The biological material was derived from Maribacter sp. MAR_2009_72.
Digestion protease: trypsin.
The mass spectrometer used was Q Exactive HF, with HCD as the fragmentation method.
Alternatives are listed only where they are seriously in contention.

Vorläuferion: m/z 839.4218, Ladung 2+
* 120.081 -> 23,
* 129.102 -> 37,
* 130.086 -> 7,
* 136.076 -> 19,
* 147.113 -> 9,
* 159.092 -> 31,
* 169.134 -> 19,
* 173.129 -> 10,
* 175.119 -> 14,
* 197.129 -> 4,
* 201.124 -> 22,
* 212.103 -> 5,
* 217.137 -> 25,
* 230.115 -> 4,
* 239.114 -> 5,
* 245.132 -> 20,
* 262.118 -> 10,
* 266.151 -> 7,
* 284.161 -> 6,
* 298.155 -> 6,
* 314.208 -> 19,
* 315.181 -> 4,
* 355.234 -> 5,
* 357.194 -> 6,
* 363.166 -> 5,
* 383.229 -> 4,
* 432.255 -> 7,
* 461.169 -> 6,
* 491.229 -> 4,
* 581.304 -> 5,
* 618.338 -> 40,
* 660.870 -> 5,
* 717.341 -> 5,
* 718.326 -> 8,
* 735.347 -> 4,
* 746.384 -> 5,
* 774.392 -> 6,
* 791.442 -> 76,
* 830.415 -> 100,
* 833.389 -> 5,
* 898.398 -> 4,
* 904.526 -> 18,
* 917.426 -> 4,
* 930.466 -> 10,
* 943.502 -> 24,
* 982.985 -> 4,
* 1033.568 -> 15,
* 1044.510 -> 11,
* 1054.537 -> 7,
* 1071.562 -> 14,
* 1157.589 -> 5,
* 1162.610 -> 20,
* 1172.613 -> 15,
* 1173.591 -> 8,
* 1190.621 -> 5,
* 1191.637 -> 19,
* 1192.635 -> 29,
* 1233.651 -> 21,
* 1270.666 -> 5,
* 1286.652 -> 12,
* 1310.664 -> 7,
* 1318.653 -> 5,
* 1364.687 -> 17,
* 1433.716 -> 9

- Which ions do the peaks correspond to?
  175.119: y1 +R, 432.255: y4 +GVT, 618.338: y5 +W, 830.415: y7 +PD, 943.502: y8 +I, 1071.562: y9 +Q, 1172.613: y10 +T, 1286.652: y11 +N, 1433.716: y12 +F, 245.132: b2 +IM, 735.347: b6, 1054.537: y9-NH3, 717.341: b6-H2O, 718.326: b6-NH3, 217.137: a2, 173.129: internal VT-CO, 201.124: internal VT, 212.103: internal TQ-H2O, 230.115: internal TQ, 262.118: internal FN, 363.166: internal FNT, 491.229: internal FNTQ, 120.081: Imm-F, 159.092: Imm-W

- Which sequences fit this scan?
  1. IMFNTQIPDWGVTR (0.99)

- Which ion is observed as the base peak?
  Ion: y7. m/z: 830.415. Corresponds to the last 7 residues (PDWGVTR), charge 1+.

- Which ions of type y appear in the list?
  y1, y4, y5, y7, y8, y9, y10, y11 and y12.